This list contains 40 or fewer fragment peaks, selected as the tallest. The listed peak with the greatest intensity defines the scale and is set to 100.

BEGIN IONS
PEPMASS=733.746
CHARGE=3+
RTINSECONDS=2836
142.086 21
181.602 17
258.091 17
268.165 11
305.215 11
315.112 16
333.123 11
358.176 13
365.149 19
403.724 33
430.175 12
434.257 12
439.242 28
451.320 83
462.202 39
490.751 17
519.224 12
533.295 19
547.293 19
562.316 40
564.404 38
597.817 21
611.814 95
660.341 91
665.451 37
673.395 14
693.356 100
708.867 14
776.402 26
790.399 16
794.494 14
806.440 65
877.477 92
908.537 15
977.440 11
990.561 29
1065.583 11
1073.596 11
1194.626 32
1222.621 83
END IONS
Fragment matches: [(451.320, "y1 +K(tmtpro)"), (564.404, "y2 +L"), (665.451, "y3 +T"), (794.494, "y4 +E"), (908.537, "y5 +N"), (434.257, "b1 +(tmtpro)-E"), (562.316, "b2 +Q"), (693.356, "b3 +M"), (806.440, "b4 +I"), (877.477, "b5 +A"), (990.561, "b6 +L"), (1073.596, "b7-H2O"), (305.215, "whole tag")]
Candidate: (tmtpro)-EQMIALTEANETLK(tmtpro)
Est. probability: 0.99
Molecular formula: C83[13C]14H165N19[15N]4O31S
Calculated monoisotopic mass: 2198.2114 Da
Bonds covered: 11 of 13
Taxon: Mus musculus
Neutral mass: 2198.216 Da

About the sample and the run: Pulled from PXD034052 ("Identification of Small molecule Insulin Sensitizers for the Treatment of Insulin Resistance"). Origin (species): Mus musculus. Sample conditions: multiplex: pooled TMTpro-16plex channels of mixed experimental conditions. The peptides come from proteins digested with trypsin. The mass spectrometer used was Orbitrap Eclipse, with HCD as the fragmentation method.